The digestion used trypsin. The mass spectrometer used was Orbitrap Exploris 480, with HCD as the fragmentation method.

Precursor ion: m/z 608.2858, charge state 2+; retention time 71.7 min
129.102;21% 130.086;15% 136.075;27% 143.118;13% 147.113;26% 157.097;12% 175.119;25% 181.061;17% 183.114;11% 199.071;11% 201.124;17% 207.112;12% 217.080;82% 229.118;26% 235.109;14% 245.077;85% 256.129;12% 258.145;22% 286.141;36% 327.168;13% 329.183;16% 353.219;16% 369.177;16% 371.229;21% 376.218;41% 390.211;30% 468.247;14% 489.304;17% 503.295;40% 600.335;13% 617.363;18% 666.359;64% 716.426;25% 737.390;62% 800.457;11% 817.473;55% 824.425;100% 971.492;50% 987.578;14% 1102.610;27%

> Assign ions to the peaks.
immonium Y at 136.075 | y1 at 175.119 | int. LS-H2O at 183.114 | int. LS at 201.124 | int. FS-CO at 207.112 | a2 at 217.080 | int. FS at 235.109 | b2 at 245.077 | int. LSQ at 329.183 | y3 at 390.211 | y4 at 503.295 | y5 at 666.359 | y6 at 737.390 | y7 at 824.425 | y8 at 971.492

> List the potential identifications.
1) DEFSAYLSQR | confident

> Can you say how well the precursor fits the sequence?
Expected m/z 608.2857; deviation +0.2 ppm.

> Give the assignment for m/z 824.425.
That's y7 at m/z 824.425, in other words the last 7 residues (SAYLSQR), charge 1+.

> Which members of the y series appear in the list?
y1, y3, y4, y5, y6, y7 and y8.

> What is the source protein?
UTP--glucose-1-phosphate uridylyltransferase (galU, Q1LK18), residues 281 to 290.